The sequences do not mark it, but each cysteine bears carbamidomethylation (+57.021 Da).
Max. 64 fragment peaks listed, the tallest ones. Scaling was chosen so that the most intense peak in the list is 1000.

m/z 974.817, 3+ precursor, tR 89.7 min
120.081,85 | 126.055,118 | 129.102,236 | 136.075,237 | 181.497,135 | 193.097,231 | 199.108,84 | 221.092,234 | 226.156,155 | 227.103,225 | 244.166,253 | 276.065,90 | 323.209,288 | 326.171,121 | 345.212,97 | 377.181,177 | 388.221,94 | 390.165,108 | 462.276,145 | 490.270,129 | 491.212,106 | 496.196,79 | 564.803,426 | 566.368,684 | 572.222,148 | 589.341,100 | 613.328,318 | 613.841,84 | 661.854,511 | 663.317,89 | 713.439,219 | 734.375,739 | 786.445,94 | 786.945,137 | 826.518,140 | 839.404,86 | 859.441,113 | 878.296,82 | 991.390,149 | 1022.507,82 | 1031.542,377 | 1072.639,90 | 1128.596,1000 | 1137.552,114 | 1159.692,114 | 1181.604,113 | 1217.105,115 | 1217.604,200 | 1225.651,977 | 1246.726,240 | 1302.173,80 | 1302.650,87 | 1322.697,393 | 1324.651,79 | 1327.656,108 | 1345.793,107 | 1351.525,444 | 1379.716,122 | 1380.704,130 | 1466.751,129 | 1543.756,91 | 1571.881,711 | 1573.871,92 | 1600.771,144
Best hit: GYVGLADYVNKFESGPPPPTVPYETPK
Conf.: probable, 90%
Elemental formula: C137H200N30O41 | Calculated monoisotopic mass: 2921.4487 Da | Share of listed intensity explained: 59% | Backbone bonds with an ion: 16 of 26 | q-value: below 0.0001 | Protein match: RNA recognition motif-containing protein (TGME49_205180, A0A125YJ39) | Protein positions: 33-59 | Observed mass: 2921.429 Da
Annotation: [(244.166, "y2"), (345.212, "y3"), (734.375, "y6"), (1031.542, "y9"), (1128.596, "y10"), (564.803, "y10++"), (1225.651, "y11"), (613.328, "y11++"), (1322.697, "y12"), (661.854, "y12++"), (1379.716, "y13"), (1466.751, "y14"), (1181.604, "y21++"), (1217.105, "y22++"), (1302.173, "y24++"), (221.092, "b2"), (377.181, "b4"), (490.270, "b5"), (839.404, "b8"), (1327.656, "b12"), (1543.756, "b14"), (1600.771, "b15"), (129.102, "y1-H2O"), (226.156, "y2-H2O"), (193.097, "a2"), (199.108, "internal PT"), (390.165, "internal PYE"), (491.212, "internal PYET"), (120.081, "immonium F"), (136.075, "immonium Y"), (1217.604, "y22++ isotope")]

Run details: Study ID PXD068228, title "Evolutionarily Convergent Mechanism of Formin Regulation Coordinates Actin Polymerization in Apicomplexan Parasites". The sample originates from Toxoplasma gondii ME49. The sample: strain: ME49; extract: in-gel tryptic digest. Protease for the digest: trypsin. Recorded on Orbitrap Eclipse.